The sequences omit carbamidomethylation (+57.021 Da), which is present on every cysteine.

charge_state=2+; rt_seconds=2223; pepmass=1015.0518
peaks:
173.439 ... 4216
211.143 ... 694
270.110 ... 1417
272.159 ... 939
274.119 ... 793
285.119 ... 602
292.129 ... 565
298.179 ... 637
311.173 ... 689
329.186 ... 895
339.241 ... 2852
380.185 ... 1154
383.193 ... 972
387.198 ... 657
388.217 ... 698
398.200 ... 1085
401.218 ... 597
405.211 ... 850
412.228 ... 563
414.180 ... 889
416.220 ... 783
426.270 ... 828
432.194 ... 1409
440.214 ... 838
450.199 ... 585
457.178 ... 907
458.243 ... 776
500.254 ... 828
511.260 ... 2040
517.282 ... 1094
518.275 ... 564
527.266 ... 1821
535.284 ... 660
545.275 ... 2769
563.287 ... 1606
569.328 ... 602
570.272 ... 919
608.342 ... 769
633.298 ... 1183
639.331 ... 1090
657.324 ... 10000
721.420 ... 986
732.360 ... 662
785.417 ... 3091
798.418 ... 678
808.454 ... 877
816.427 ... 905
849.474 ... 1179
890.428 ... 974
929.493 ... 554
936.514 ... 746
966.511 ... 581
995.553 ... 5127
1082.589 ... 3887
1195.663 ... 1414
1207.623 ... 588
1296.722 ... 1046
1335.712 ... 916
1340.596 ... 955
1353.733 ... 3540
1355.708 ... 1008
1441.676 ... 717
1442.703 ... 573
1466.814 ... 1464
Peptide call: SAIGSFLGTLSPLKPGDLGAQ
Assignment confidence: 99%
Modifications: none
Formula: C91H149N23O29
Calculated monoisotopic mass: 2028.0892 Da
Intensity explained: 61%
Bonds covered: 12 of 20
Species: Fusobacterium nucleatum
Stretches of unproven order: S1-I3, P12-L13, P15-D17, L18-Q21
Ions assigned:
mz,ion
211.143,int. PL
270.110,int. PGD
272.159,b3
274.119,int. GSF-H2O
292.129,int. GSF
298.179,int. LSP
311.173,b4-H2O
329.186,b4
339.241,int. PLK
383.193,int. PGDL
388.217,y4
398.200,b5-H2O
405.211,int. IGSF
416.220,b5
426.270,int. SPLK
440.214,int. PGDLG
545.275,b6-H2O
563.287,b6
608.342,int. PLKPGD
657.324,y7
785.417,y8
816.427,b9-H2O
929.493,b10-H2O
995.553,y10
1082.589,y11
1195.663,y12
1296.722,y13
1335.712,y14-H2O
1353.733,y14
1466.814,y15

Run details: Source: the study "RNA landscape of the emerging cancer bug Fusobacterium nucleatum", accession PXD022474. The sample material stems from Fusobacterium nucleatum subsp. nucleatum ATCC 23726. Proteins alkylated, acetone precipitated and trypsin digested; peptides desalted and analysed by nano LC-MS/MS on an Orbitrap Fusion with PicoView ion source. Digest: trypsin. Fragmentation was carried out by HCD, with Orbitrap Fusion as the instrument.